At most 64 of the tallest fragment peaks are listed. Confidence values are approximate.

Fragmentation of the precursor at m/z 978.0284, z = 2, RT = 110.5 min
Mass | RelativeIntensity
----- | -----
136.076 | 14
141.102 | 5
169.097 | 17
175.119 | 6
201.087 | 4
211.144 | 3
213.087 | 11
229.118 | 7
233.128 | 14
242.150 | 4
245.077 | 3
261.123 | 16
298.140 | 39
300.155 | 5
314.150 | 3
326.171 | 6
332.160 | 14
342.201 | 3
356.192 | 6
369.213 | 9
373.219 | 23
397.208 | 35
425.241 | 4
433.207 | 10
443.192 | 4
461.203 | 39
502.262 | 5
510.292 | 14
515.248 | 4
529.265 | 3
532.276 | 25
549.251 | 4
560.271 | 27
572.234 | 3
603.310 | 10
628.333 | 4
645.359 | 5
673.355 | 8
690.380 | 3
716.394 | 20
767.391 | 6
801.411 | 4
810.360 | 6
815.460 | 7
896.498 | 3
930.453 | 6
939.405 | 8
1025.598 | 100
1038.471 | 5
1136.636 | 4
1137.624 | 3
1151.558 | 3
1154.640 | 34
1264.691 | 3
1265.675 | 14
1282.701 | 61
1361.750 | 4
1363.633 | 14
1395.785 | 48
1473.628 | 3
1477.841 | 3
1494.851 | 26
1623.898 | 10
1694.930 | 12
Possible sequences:
#1 YPAEVIQEPLVLTEPTR 0.99
Mass error: +0.6 ppm
Intensity explained: 87%
Cleavages seen: 14 of 16
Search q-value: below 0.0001
From protein: Dimethylglycine dehydrogenase, mitochondrial (dmgdh, A0A8C4DC00)
Protein's organism: Dicentrarchus labrax
Measured neutral mass: 1954.042 Da
Stretches of unproven order: P9-L10, P15-T16
Ions assigned:
  175.119 y1+
  373.219 y3+
  502.262 y4+
  603.310 y5+
  716.394 y6+
  815.460 y7+
  1025.598 y9+
  1154.640 y10+
  1282.701 y11+
  1395.785 y12+
  1494.851 y13+
  1623.898 y14+
  1694.930 y15+
  896.498 y16++
  261.123 b2+
  332.160 b3+
  461.203 b4+
  560.271 b5+
  673.355 b6+
  801.411 b7+
  930.453 b8+
  356.192 y3-NH3+
  1136.636 y10-H2O+
  1137.624 y10-NH3+
  1264.691 y11-H2O+
  1265.675 y11-NH3+
  314.150 b3-H2O+
  443.192 b4-H2O+
  233.128 a2+
  433.207 a4+
  532.276 a5+
  645.359 a6+
  141.102 int(PA-CO)
  169.097 int(PA)
  201.087 int(AE)
  211.144 int(PL)
  229.118 int(EV)
  242.150 int(IQ)
  298.140 int(PAE)
  300.155 int(AEV)
  342.201 int(EVI)
  397.208 int(PAEV)
  510.292 int(PAEVI)
  136.076 immonium Y

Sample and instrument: In terms of species, the sample is from Dicentrarchus labrax. Sample conditions: material: liver; time: 85 days of feeding. Proteins were proteolysed with trypsin. The measurements were made on Q Exactive.